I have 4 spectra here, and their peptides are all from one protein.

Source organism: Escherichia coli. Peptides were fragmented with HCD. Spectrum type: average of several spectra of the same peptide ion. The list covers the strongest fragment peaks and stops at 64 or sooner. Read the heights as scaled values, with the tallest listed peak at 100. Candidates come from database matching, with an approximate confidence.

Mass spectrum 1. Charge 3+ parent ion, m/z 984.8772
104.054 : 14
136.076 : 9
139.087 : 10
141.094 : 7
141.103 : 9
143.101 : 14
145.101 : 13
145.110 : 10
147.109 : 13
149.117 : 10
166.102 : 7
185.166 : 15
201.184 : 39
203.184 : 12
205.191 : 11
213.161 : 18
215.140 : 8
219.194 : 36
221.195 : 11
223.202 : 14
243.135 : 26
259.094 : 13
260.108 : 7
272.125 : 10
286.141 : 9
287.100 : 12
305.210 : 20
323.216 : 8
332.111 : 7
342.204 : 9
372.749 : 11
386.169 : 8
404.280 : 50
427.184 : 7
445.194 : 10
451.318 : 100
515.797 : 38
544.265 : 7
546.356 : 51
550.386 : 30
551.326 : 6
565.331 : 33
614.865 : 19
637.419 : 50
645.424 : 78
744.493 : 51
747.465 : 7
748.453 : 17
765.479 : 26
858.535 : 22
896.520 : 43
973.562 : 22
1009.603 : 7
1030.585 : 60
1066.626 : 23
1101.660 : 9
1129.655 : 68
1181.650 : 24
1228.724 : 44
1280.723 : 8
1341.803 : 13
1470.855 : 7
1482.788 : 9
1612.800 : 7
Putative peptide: [iTRAQ8plex]-VAAVVNN[Deamidated]GVVLESDVDGLMQSVK[iTRAQ8plex] [0.98]
Ion assignments:
451.318	y1
550.386	y2
637.419	y3
765.479	y4
896.520	y5
1009.603	y6
1066.626	y7
1181.650	y8
1280.723	y9
1482.788	y11
404.280	b1
546.356	b3
645.424	b4
744.493	b5
858.535	b6
973.562	b7
1030.585	b8
1129.655	b9
1228.724	b10
1341.803	b11
1470.855	b12
747.465	y4-18
748.453	y4-17
1101.660	a9
185.166	int(VL-28)
213.161	int(VL)
215.140	int(LE-28)
243.135	int(LE)
260.108	int(MQ)
272.125	int(N[Deamidated]GV)
286.141	int(DGL)
287.100	int(NN[Deamidated]G)
332.111	int(ESD)
342.204	int(VLE)
386.169	int(VNN[Deamidated]G)
445.194	int(LESD)
104.054	imm. M
305.210	whole tag

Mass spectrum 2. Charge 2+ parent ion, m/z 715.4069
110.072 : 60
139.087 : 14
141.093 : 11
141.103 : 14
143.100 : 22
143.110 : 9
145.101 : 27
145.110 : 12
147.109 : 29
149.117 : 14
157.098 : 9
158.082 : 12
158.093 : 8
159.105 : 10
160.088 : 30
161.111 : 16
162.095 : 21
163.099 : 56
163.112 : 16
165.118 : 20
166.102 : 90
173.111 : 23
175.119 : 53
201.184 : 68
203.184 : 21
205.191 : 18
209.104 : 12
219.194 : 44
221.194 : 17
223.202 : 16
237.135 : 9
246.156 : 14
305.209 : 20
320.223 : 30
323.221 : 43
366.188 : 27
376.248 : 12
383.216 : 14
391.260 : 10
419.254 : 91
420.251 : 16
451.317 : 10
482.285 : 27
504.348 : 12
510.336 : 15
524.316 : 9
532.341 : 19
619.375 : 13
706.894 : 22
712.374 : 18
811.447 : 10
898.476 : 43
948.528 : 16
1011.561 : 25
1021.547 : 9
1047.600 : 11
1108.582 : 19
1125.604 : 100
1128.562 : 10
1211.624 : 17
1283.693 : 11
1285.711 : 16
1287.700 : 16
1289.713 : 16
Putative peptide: [iTRAQ8plex]-NISVTEVHAR [0.99]
Ion assignments:
175.119	y1
246.156	y2
383.216	y3
482.285	y4
712.374	y6
811.447	y7
898.476	y8
1011.561	y9
419.254	b1
532.341	b2
619.375	b3
948.528	b6
1047.600	b7
158.093	y1-17
366.188	y3-17
391.260	a1
504.348	a2
706.894	precursor-17^2+
110.072	imm. H
305.209	whole tag
420.251	b1 isotope

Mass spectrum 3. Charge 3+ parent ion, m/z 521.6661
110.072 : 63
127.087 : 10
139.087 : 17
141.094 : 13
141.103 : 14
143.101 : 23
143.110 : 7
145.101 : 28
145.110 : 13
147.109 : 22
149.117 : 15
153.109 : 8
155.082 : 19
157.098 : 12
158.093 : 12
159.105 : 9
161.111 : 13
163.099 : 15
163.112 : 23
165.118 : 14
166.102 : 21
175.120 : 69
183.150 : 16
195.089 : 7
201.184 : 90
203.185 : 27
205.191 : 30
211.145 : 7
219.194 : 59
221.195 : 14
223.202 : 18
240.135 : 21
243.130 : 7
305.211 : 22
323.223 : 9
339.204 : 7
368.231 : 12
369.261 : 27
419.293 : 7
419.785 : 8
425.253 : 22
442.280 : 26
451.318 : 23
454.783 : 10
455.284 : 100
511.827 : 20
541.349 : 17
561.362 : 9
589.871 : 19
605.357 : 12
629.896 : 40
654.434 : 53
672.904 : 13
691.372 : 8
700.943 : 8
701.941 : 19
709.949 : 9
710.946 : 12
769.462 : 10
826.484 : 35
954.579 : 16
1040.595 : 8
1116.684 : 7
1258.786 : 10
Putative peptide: [iTRAQ8plex]-K[iTRAQ8plex]GDIVGPIR [0.99]
Ion assignments:
175.120	y1
442.280	y4
541.349	y5
654.434	y6
769.462	y7
826.484	y8
369.261	b1^2+
455.284	b3^2+
511.827	b4^2+
561.362	b5^2+
589.871	b6^2+
158.093	y1-17
368.231	y3-17
425.253	y4-17
629.896	b7-17^2+
305.211	whole tag

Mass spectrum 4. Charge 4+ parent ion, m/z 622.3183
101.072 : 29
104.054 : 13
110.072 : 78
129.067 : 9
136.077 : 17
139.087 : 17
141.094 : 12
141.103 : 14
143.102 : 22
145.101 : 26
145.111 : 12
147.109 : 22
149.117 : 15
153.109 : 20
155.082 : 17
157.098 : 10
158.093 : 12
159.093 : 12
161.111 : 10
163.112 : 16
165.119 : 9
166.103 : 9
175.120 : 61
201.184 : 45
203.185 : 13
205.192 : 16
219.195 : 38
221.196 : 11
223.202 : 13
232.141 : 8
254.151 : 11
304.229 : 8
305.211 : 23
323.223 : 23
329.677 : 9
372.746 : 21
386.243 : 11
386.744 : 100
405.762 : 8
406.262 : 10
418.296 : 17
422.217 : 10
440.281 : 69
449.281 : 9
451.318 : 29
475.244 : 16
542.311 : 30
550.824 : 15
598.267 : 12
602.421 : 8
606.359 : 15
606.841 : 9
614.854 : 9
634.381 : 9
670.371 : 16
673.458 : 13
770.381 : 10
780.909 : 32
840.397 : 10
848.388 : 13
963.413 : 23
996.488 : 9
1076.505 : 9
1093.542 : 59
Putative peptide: [iTRAQ8plex]-LAIAHSADQQALN[Deamidated]GGQMGWGR [0.99]
Ion assignments:
175.120	y1
232.141	y2
475.244	y4
848.388	y8
963.413	y9
1076.505	y10
418.296	b1
602.421	b3
673.458	b4
405.762	b5^2+
449.281	b6^2+
542.311	b8^2+
670.371	b10^2+
158.093	y1-17
101.072	imm. Q
104.054	imm. M
110.072	imm. H
159.093	imm. W
305.211	whole tag

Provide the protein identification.
Chaperone SurA (surA, P0ABZ6).

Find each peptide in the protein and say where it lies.
VAAVVNNGVVLESDVDGLMQSVK (28-50), LAIAHSADQQALNGGQMGWGR (215-235), KGDIVGPIR (252-260), NISVTEVHAR (279-288).

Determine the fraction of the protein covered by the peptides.
63 of its 428 residues (15%).